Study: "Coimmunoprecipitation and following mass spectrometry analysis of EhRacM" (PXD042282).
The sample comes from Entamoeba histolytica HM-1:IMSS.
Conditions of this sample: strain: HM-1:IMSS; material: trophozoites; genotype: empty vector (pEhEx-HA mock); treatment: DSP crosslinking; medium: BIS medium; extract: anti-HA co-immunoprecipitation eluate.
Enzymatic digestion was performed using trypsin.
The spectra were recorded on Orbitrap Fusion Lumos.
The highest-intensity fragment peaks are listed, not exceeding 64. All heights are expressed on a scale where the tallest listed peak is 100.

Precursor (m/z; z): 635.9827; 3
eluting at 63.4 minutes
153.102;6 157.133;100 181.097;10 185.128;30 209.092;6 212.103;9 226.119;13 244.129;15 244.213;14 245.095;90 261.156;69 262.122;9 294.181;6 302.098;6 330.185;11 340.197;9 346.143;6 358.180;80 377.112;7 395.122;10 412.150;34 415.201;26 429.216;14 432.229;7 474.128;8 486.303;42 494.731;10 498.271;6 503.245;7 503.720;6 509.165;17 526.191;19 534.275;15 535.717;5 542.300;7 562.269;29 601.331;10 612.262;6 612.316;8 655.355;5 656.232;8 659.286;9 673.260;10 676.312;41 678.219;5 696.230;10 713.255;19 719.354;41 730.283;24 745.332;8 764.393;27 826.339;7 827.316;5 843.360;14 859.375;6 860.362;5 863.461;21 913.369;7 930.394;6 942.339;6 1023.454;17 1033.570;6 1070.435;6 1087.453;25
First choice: NPGEDVFNGLVYDPNKK (85%); NPGEDVFNGLVYDPKNK (5%)
Two adjacent residues could be the other way round.
Modifications: none
Intensity explained: 12%
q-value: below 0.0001
Protein match: Glutamine cyclotransferase, putative (EHI_174990, C4LZM4)
Protein positions: 223-239
Order not shown by the fragments: N1-P2, G3-V6, F7-N8, P14-K17
Ion assignments under the best match: 212.103 -> b2 | 486.303 -> y4 | 601.331 -> y5 | 612.262 -> b6 | 764.393 -> y6 | 863.461 -> y7 | 913.369 -> b9-NH3 | 930.394 -> b9 | 1033.570 -> y9